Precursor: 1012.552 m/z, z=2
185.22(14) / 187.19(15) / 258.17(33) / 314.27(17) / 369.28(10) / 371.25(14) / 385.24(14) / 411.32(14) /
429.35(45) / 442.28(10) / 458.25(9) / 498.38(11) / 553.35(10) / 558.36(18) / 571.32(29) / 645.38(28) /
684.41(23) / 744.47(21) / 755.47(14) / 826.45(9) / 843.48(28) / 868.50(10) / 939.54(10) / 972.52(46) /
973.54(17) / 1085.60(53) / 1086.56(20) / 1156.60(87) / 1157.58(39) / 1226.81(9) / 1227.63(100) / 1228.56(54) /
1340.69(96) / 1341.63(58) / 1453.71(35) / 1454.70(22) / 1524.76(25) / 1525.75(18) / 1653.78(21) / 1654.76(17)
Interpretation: GEAIEAILAALEVVSEPFR[Label:13C(6)15N(4)]
Conf.: 99%
PTMs: a heavy SILAC label on R19; Theoretical neutral mass: 2023.0865 Da; Backbone bonds with an ion: 16 of 18; Source protein: 26S proteasome non-ATPase regulatory subunit 2 (PSMD2, Q13200); Position in protein: 570-588; Taxon: Homo sapiens; Order taken from the database: G1-E2, P17-F18
Marked peaks: 185.22 is y1; 187.19 is b2; 258.17 is b3; 314.27 is y2-H2O; 371.25 is b4; 411.32 is y3-H2O; 429.35 is y3; 553.35 is b6-H2O; 558.36 is y4; 571.32 is b6; 645.38 is y5; 684.41 is b7; 744.47 is y6; 826.45 is y7-NH3; 843.48 is y7; 868.50 is b9; 939.54 is b10; 972.52 is y8; 973.54 is y8 M+1; 1085.60 is y9; 1086.56 is y9 M+1; 1156.60 is y10; 1157.58 is y10 M+1; 1227.63 is y11; 1228.56 is y11 M+1; 1340.69 is y12; 1341.63 is y12 M+1; 1453.71 is y13; 1454.70 is y13 M+1; 1524.76 is y14; 1525.75 is y14 M+1; 1653.78 is y15; 1654.76 is y15 M+1

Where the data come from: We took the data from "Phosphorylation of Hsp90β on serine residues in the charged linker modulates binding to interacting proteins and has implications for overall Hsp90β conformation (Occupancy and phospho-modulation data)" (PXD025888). Species of origin: Homo sapiens. Which instrument? Orbitrap Fusion. Fragment m/z values are accurate only to about 0.5.